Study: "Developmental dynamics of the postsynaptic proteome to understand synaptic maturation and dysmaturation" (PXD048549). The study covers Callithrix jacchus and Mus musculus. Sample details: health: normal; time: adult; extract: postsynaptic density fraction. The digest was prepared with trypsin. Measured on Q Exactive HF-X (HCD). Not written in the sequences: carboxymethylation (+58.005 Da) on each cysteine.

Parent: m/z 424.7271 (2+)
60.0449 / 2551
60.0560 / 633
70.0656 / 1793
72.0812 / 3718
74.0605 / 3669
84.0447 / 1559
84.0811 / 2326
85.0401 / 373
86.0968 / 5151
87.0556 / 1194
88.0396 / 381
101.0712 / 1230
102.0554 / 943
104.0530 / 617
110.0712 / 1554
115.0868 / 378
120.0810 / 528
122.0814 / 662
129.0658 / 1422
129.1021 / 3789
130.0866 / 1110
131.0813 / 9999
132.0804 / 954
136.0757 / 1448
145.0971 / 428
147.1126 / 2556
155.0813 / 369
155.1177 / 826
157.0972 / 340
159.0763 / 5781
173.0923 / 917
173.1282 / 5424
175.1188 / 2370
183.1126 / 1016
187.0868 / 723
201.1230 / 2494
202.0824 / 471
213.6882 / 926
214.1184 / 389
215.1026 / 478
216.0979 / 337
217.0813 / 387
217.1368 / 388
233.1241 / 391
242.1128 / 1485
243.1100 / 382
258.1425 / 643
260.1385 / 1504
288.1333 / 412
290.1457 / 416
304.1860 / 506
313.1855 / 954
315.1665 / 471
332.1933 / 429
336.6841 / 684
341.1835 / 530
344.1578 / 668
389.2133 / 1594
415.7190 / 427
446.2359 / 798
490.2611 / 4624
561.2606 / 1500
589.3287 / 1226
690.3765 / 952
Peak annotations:
147.11 y(1)+ +K
332.19 y(3)+ +GQ
389.21 y(4)+ +G
589.33 y(6)+ +LS
690.38 y(7)+ +T
159.08 b(2)+ +GT
129.10 y(1)-H2O+
130.09 y(1)-NH3+
258.14 y(2)-NH3+
315.17 y(3)-NH3+
336.68 y(7)-H2O++
242.11 b(3)-H2O+
131.08 a(2)+
415.72 precursor-H2O++
202.08 int(SGG)
243.11 int(GGQ)
60.04 imm(S)
74.06 imm(T)
84.04 imm(Q-NH3)
84.08 imm(K-NH3)
86.10 imm(L/I)
101.07 imm(Q)
Rank 1: GTTLSGGQK (secure)
Formula: C34H61N11O14 | Calculated monoisotopic mass: 847.4399 Da | Precursor mass error: -0.4 ppm | Matched intensity: 51% | Residues whose order the peaks leave open: G1-T2, L4-S5, G7-Q8